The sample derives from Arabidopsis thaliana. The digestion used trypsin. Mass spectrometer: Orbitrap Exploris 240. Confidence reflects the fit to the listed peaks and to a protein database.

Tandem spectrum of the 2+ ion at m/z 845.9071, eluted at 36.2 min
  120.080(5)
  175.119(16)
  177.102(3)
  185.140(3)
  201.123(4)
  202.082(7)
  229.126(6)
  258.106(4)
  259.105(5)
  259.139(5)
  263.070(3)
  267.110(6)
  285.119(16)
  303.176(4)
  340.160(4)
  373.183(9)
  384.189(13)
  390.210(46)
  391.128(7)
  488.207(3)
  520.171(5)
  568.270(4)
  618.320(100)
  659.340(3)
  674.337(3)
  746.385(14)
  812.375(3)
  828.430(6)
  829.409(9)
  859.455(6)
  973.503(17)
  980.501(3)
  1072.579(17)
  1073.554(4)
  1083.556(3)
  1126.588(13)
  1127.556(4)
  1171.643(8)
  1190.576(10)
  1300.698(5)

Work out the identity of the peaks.
- y1, 175.119
- y2, 303.176
- y6, 659.340
- y7, 746.385
- y8, 859.455
- y9, 973.503
- y10, 1072.579
- y11, 1171.643
- y12, 1300.698
- b2, 263.070
- b3, 391.128
- b4, 520.171
- internal SGG, 202.082

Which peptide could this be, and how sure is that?
M(ox)DQEVVNLSGGELQR, very strong, 99%